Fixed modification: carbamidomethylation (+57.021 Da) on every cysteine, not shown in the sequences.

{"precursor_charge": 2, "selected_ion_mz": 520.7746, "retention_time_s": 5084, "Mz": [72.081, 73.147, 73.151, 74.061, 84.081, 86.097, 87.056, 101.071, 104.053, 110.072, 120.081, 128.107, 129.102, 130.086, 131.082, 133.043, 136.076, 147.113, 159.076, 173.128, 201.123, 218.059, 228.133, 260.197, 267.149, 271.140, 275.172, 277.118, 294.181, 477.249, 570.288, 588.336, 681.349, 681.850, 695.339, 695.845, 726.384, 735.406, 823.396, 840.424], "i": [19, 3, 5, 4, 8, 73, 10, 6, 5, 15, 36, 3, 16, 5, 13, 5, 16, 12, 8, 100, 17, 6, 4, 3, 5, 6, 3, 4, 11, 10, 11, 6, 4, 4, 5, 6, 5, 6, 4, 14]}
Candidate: SAFFELAGAK (0.99)
Calculated monoisotopic mass: 1039.5338 Da
Mass error: +0.8 ppm
Share of listed intensity explained: 43%
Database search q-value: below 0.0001
Source protein: Vacuolar fusion protein MON1 homolog (NEMVEDRAFT_v1g111422, A7SAR3)
Residues: 252-261
Protein's organism: Nematostella vectensis
Stretches of unproven order: S1-A2, E5-L6
Fragment assignments: 84.081: imm(K-NH3) | 86.097: imm(L/I) | 120.081: imm(F) | 129.102: y1-H2O | 130.086: y1-NH3 | 131.082: a2 | 147.113: y1 | 159.076: b2 | 201.123: y2-NH3 | 275.172: y3 | 588.336: y6 | 695.339: b6 | 735.406: y7 | 823.396: b8

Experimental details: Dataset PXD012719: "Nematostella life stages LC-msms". Taxon: Nematostella vectensis. The digesting enzyme was trypsin. Run on Q Exactive, fragmented with HCD.